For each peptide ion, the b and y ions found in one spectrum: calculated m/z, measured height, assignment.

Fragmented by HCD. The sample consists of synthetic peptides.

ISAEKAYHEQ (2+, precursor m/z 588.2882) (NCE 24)
[147.076,100] <y1>
[201.123,20] <b2>
[272.160,15] <b3>
[276.119,10] <y2>
[450.732,5] <b8^2>
[488.230,13] <y8^2>
[531.746,31] <y9^2>
[775.373,12] <y6>
[900.457,12] <b8>
[904.416,16] <y7>
[975.453,13] <y8>
[1029.500,21] <b9>
[1062.485,8] <y9>

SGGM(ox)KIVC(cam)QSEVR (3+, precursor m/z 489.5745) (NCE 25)
[145.061,19] <b2>
[175.119,6] <y1>
[202.082,5] <b3>
[245.635,3] <y4^2>
[274.187,11] <y2>
[295.652,7] <b6^2>
[309.664,3] <y5^2>
[345.186,7] <b7^2>
[349.118,7] <b4>
[389.679,28] <y6^2>
[403.230,19] <y3>
[425.202,14] <b8^2>
[439.213,9] <y7^2>
[477.213,8] <b5>
[490.262,100] <y4>
[532.747,3] <b10^2>
[559.803,15] <y9^2>
[590.297,32] <b6>
[618.321,45] <y5>
[633.321,14] <y10^2>
[661.831,46] <y11^2>
[689.365,32] <b7>
[690.342,42] <y12^2>
[778.351,40] <y6>
[849.396,9] <b8>
[877.420,10] <y7>
[990.504,3] <y8>

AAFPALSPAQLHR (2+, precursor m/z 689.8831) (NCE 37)
[143.081,7] <b2>
[175.119,36] <y1>
[290.150,5] <b3>
[312.178,9] <y2>
[361.209,14] <y6^2>
[387.203,5] <b4>
[404.725,6] <y7^2>
[425.262,6] <y3>
[458.240,3] <b5>
[545.312,9] <y10^2>
[553.320,6] <y4>
[624.358,8] <y5>
[654.365,3] <y12^2>
[721.410,100] <y6>
[808.442,91] <y7>
[921.526,45] <y8>
[992.564,38] <y9>
[1089.616,67] <y10>

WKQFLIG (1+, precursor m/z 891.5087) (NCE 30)
[189.123,11] <y2>
[315.182,77] <b2>
[443.240,99] <b3>
[577.334,15] <y5>
[590.309,46] <b4>
[703.393,100] <b5>
[705.429,16] <y6>
[816.477,96] <b6>

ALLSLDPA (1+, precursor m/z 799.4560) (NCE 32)
[185.128,94] <b2>
[187.108,100] <y2>
[298.213,55] <b3>
[302.135,33] <y3>
[385.245,51] <b4>
[498.329,7] <b5>
[502.251,2] <y5>
[613.356,24] <b6>
[615.335,3] <y6>

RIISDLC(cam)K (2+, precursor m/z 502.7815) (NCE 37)
[147.113,14] <y1>
[270.192,2] <b2>
[307.143,20] <y2>
[383.277,3] <b3>
[420.228,6] <y3>
[470.309,3] <b4>
[585.336,100] <b5>
[622.286,1] <y5>
[698.420,23] <b6>
[858.450,6] <b7>

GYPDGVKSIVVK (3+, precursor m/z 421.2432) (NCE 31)
[147.113,48] <y1>
[173.128,5] <y3^2>
[221.092,18] <b2>
[246.181,32] <y2>
[337.234,3] <y6^2>
[345.250,13] <y3>
[415.279,27] <y8^2>
[458.334,4] <y4>
[472.792,27] <y9^2>
[521.319,100] <y10^2>
[545.366,17] <y5>
[673.461,20] <y6>
[772.529,3] <y7>
[829.551,15] <y8>
[944.578,15] <y9>

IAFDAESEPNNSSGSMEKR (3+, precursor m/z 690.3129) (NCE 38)
[175.119,34] <y1>
[185.128,47] <b2>
[303.214,33] <y2>
[354.179,1] <y6^2>
[397.695,4] <y7^2>
[432.257,9] <y3>
[441.211,2] <y8^2>
[447.224,4] <b4>
[498.232,4] <y9^2>
[555.254,9] <y10^2>
[563.297,7] <y4>
[603.780,74] <y11^2>
[647.304,1] <b6>
[650.329,9] <y5>
[668.302,2] <y12^2>
[707.350,32] <y6>
[711.818,6] <y13^2>
[776.339,5] <y14^2>
[794.383,46] <y7>
[811.857,4] <y15^2>
[863.378,4] <b8>
[869.371,3] <y16^2>
[881.415,38] <y8>
[978.424,11] <y18^2>
[995.457,33] <y9>
[1109.500,18] <y10>
[1206.553,100] <y11>
[1335.596,7] <y12>
[1422.628,8] <y13>

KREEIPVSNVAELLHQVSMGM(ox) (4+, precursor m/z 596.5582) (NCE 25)
[166.053,76] <y1>
[223.075,100] <y2>
[328.690,6] <b5^2>
[354.115,22] <y3>
[377.216,5] <b6^2>
[426.751,19] <b7^2>
[441.147,18] <y4>
[470.267,5] <b8^2>
[527.288,13] <b9^2>
[572.653,3] <b15^3>
[576.822,41] <b10^2>
[612.341,12] <b11^2>
[615.339,41] <b16^3>
[616.294,2] <y11^2>
[648.362,39] <b17^3>
[656.373,9] <b5>
[676.862,9] <b12^2>
[677.372,82] <b18^3>
[721.053,5] <b19^3>
[733.404,6] <b13^2>
[740.060,40] <b20^3>
[789.946,6] <b14^2>
[852.494,2] <b7>
[858.476,5] <b15^2>
[864.426,2] <y16^2>
[922.505,6] <b16^2>
[972.039,10] <b17^2>
[1015.555,26] <b18^2>

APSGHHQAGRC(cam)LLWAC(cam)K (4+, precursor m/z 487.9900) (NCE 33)
[147.113,28] <y1>
[169.097,13] <b2>
[307.143,40] <y2>
[378.181,21] <y3>
[450.210,2] <b5>
[500.583,28] <y12^3>
[546.270,26] <y13^3>
[564.260,21] <y4>
[565.277,21] <y14^3>
[582.294,9] <y9^2>
[594.288,100] <y15^3>
[617.813,32] <y10^2>
[626.638,32] <y16^3>
[677.344,9] <y5>
[681.842,38] <y11^2>
[693.346,6] <b13^2>
[750.372,47] <y12^2>
[786.386,13] <b14^2>
[818.901,4] <y13^2>
[847.412,6] <y14^2>
[890.928,6] <y15^2>
[1234.618,2] <y10>

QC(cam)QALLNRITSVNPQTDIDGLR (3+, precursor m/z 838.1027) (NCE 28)
[175.119,9] <y1>
[289.096,20] <b2>
[345.224,41] <y3>
[417.155,7] <b3>
[460.251,7] <y4>
[488.192,6] <b4>
[492.756,2] <b8^2>
[507.764,65] <y9^2>
[549.298,4] <b9^2>
[564.786,11] <y10^2>
[573.336,17] <y5>
[599.822,4] <b10^2>
[601.276,4] <b5>
[643.338,4] <b11^2>
[688.362,13] <y6>
[692.872,4] <b12^2>
[714.360,2] <b6>
[749.893,9] <b13^2>
[789.410,43] <y7>
[842.952,4] <y15^2>
[899.974,22] <y16^2>
[917.469,13] <y8>
[956.516,37] <y17^2>
[1013.058,22] <y18^2>
[1014.521,100] <y9>
[1048.577,37] <y19^2>
[1097.588,4] <b9>
[1112.606,39] <y20^2>
[1128.564,28] <y10>
[1227.633,4] <y11>
[1285.668,4] <b11>
[1314.665,7] <y12>
[1384.737,9] <b12>
[1415.713,6] <y13>
[1498.779,15] <b13>

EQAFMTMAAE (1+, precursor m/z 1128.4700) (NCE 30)
[148.060,8] <y1>
[258.108,38] <b2>
[290.135,9] <y3>
[329.146,100] <b3>
[421.175,8] <y4>
[476.214,37] <b4>
[607.254,17] <b5>
[653.263,14] <y6>
[708.302,20] <b6>
[910.380,9] <b8>

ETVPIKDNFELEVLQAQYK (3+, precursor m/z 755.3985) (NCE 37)
[147.113,31] <y1>
[231.098,55] <b2>
[310.176,64] <y2>
[330.166,11] <b3>
[375.711,3] <y6^2>
[427.219,5] <b4>
[438.235,34] <y3>
[509.272,97] <y4>
[540.303,9] <b5>
[587.293,6] <b10^2>
[637.330,61] <y5>
[708.356,2] <b12^2>
[750.414,100] <y6>
[783.425,6] <b7>
[814.432,6] <b14^2>
[849.483,56] <y7>
[862.946,3] <y14^2>
[897.468,9] <b8>
[968.015,3] <y16^2>
[978.525,41] <y8>
[1044.536,6] <b9>
[1091.609,20] <y9>
[1173.579,17] <b10>
[1220.652,6] <y10>
[1286.663,3] <b11>
[1367.721,3] <y11>
[1415.705,3] <b12>